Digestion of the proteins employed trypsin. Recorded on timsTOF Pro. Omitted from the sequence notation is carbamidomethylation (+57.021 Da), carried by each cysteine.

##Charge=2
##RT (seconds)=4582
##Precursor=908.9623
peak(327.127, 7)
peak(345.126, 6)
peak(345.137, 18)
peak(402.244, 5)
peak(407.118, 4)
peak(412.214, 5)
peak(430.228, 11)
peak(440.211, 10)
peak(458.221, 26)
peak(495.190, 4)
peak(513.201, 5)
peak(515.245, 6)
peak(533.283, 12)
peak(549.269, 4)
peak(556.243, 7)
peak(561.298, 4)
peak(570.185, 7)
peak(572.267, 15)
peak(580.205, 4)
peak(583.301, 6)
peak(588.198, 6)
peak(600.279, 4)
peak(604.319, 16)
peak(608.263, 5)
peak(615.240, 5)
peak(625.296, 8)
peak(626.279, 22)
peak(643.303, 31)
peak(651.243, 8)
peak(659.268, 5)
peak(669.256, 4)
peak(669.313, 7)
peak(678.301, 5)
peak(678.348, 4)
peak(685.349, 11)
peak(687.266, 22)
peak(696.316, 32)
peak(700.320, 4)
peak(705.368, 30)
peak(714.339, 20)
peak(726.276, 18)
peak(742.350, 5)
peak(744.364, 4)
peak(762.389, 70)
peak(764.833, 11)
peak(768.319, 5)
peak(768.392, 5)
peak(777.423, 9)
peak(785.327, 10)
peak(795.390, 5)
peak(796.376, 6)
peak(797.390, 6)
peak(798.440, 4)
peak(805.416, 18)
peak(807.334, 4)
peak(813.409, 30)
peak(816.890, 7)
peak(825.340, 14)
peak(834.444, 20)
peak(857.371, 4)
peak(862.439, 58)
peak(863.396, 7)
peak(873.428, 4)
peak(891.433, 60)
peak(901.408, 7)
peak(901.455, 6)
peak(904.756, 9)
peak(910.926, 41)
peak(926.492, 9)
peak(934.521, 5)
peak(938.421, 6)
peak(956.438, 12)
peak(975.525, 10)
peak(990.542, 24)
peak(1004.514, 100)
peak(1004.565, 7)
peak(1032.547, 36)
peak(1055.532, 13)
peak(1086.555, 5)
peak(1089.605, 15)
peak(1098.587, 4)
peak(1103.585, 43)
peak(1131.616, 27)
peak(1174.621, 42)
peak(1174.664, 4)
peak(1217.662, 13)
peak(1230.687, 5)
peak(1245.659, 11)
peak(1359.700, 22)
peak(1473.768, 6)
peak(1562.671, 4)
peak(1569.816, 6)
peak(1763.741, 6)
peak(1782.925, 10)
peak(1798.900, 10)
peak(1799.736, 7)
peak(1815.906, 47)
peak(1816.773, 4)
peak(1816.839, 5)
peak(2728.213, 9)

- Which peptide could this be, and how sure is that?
  GATDINAAVLEGTAMLNR
Assignment confidence: 99%
Lower-ranked matches: nothing close

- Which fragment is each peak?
  327.127 [b4-H2O], 345.137 [b4], 402.244 [y3], 430.228 [a5], 440.211 [b5-H2O], 458.221 [b5], 533.283 [y4], 572.267 [b6], 604.319 [y5], 625.296 [b7-H2O], 626.279 [b7-NH3], 643.303 [b7], 705.368 [y6], 714.339 [b8], 762.389 [y7], 795.390 [b9-H2O], 796.376 [b9-NH3], 813.409 [b9], 873.428 [y8-H2O], 891.433 [y8], 926.492 [b10], 1004.514 [y9], 1055.532 [b11], 1086.555 [y10-NH3], 1103.585 [y10], 1174.621 [y11], 1245.659 [y12], 1359.700 [y13]

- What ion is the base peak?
  Ion y9 is the peak at m/z 1004.514: the last 9 residues (LEGTAMLNR), charge 1+.

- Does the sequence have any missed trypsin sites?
  It has none.

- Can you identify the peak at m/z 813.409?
  m/z 813.409, ion b9, the first 9 residues (GATDINAAV), charge 1+.